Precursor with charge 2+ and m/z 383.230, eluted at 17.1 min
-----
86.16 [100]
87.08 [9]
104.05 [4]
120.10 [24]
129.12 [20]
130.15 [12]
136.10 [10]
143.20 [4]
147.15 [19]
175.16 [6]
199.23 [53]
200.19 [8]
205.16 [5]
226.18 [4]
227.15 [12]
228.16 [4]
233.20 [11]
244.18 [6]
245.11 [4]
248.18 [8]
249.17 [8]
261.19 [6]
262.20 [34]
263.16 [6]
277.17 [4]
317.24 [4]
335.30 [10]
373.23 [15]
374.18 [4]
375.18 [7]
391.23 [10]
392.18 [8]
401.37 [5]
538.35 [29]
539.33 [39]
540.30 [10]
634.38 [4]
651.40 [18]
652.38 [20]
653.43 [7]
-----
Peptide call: IIGFSTK (99%)
Theoretical neutral mass: 764.4432 Da | Intensity explained: 40% | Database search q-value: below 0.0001 | Source protein: Ribosomal RNA small subunit methyltransferase Nep1 (nep1, A9A643) | Position in protein: 149-155 | Stretches of unproven order: G3-F4
Matched peaks:
-----
86.16 [100] unassigned
87.08 [9] unassigned
104.05 [4] unassigned
120.10 [24] imm F
129.12 [20] y1-H2O
130.15 [12] unassigned
136.10 [10] unassigned
143.20 [4] unassigned
147.15 [19] y1
175.16 [6] unassigned
199.23 [53] a2
200.19 [8] unassigned
205.16 [5] unassigned
226.18 [4] unassigned
227.15 [12] b2
228.16 [4] unassigned
233.20 [11] unassigned
244.18 [6] unassigned
245.11 [4] unassigned
248.18 [8] y2
249.17 [8] unassigned
261.19 [6] unassigned
262.20 [34] unassigned
263.16 [6] unassigned
277.17 [4] unassigned
317.24 [4] y3-H2O
335.30 [10] y3
373.23 [15] unassigned
374.18 [4] unassigned
375.18 [7] unassigned
391.23 [10] unassigned
392.18 [8] unassigned
401.37 [5] unassigned
538.35 [29] unassigned
539.33 [39] y5
540.30 [10] y5 iso1
634.38 [4] y6-H2O
651.40 [18] unassigned
652.38 [20] y6
653.43 [7] y6 iso1
-----

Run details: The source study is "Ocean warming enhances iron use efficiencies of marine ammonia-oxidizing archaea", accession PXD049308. Sample species: Nitrosopumilus maritimus SCM1. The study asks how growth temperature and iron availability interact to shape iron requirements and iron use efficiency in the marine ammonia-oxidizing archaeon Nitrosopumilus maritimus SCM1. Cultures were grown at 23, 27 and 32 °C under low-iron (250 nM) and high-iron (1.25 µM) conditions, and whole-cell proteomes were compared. Recorded for this sample: strain: SCM1; material: whole cells; medium: trace metal clean medium with 1 mM ammonia. The protein sample was treated with trypsin for digestion. The measurements were made on Orbitrap Fusion. MS2 resolution: low (0.5 m/z tolerance).